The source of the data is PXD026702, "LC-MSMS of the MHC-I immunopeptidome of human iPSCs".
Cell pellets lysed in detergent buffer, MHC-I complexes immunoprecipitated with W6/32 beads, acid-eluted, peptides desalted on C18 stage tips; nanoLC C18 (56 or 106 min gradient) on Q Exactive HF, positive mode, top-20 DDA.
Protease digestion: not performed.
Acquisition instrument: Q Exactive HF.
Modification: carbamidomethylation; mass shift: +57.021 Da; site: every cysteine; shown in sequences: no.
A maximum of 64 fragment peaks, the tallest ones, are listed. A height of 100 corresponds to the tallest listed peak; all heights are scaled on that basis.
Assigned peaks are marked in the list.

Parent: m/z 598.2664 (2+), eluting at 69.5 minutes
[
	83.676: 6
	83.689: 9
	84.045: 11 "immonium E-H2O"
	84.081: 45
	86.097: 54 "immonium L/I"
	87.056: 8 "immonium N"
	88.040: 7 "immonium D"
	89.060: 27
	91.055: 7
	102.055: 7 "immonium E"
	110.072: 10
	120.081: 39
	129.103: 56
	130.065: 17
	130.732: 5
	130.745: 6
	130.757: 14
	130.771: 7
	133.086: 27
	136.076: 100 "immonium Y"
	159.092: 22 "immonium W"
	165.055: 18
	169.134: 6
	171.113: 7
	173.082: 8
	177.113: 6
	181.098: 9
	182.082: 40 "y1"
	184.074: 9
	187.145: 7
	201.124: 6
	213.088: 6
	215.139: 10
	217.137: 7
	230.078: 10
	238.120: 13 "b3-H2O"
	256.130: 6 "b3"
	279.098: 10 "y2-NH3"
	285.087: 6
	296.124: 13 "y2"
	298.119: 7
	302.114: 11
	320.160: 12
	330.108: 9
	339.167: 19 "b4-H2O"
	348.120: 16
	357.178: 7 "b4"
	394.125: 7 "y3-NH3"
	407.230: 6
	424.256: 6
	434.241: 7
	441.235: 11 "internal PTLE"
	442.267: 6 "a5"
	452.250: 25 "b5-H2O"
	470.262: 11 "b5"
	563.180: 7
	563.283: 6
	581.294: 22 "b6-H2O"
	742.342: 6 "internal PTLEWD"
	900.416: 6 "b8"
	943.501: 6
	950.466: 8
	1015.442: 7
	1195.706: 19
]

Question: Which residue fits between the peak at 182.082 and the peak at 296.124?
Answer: Observed 114.042, residue mass 114.043, matched to asparagine (N).

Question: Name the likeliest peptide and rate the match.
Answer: TGPTLEWDNY (99%)

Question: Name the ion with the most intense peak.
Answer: m/z 136.076 is due to immonium Y, that is, the immonium ion of tyrosine.

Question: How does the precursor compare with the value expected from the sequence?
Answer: Since the calculated m/z is 598.2669, the error works out to -0.9 ppm.